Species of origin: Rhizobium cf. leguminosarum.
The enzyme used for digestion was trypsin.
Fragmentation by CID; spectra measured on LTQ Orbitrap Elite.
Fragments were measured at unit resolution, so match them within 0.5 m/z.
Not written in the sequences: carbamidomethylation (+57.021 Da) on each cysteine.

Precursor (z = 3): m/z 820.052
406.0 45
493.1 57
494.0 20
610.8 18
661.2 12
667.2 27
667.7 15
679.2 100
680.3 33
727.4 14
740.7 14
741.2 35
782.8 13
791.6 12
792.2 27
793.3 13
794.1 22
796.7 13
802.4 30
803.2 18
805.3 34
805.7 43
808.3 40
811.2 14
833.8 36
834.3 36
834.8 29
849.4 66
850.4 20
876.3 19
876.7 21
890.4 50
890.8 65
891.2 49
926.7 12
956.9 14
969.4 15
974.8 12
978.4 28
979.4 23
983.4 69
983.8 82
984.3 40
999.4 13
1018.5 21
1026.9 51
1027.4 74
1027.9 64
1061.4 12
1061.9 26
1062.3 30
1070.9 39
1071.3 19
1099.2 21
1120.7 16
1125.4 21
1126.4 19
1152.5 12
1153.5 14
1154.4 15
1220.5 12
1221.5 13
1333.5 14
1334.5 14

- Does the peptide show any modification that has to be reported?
  No modifications to list.

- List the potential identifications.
  AFLDVDRDCQLFEGLWSSGSR - 99%

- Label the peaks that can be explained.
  [(406.0, "y(4)"), (493.1, "y(5)"), (679.2, "y(6)"), (792.2, "y(7)"), (849.4, "y(8)"), (978.4, "y(9)"), (1125.4, "y(10)"), (956.9, "y(16)^2"), (1120.7, "y(19)^2"), (661.2, "b(6)"), (1220.5, "b(10)"), (1333.5, "b(11)"), (667.2, "b(11)^2"), (741.2, "b(12)^2"), (805.7, "b(13)^2"), (833.8, "b(14)^2"), (890.8, "b(15)^2"), (983.8, "b(16)^2"), (1027.4, "b(17)^2"), (1070.9, "b(18)^2"), (1099.2, "b(19)^2"), (1221.5, "y(11)-NH3"), (1061.4, "b(18)-H2O^2"), (610.8, "b(10)^2 or y(11)-H2O^2"), (494.0, "y(5) iso1"), (680.3, "y(6) iso1"), (793.3, "y(7) iso1"), (850.4, "y(8) iso1"), (1126.4, "y(10) iso1"), (1334.5, "b(11) iso1")]